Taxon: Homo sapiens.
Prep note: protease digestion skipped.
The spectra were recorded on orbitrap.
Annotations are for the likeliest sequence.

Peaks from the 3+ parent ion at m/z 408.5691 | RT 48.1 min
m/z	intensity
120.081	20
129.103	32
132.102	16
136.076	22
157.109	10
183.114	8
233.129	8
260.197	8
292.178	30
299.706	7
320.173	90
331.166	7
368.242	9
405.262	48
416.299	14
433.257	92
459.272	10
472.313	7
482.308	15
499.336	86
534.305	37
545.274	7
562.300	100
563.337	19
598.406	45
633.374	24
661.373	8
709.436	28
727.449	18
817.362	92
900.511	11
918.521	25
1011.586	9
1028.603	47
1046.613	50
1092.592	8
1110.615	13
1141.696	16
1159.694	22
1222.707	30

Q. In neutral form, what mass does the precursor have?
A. First m/z − 1.00728, then × 3: 1222.685 Da.

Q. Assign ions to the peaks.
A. [(562.300, "b4"), (433.257, "b3"), (320.173, "b2"), (499.336, "y4-CH4SO"), (405.262, "a3"), (1028.603, "b8-CH4SO"), (598.406, "y5-CH4SO"), (534.305, "y8++"), (292.178, "a2"), (633.374, "a5"), (136.076, "immonium Y"), (563.337, "y4"), (727.449, "y6-CH4SO"), (132.102, "y1"), (416.299, "y3"), (900.511, "b7-CH4SO"), (260.197, "y2"), (1092.592, "b8"), (661.373, "b5"), (545.274, "b4-NH3")]

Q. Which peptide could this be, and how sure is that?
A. RYLEVM[Oxidation]RKL (0.99)

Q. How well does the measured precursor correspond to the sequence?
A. The mass error is -0.1 ppm, as the calculated m/z is 408.5691.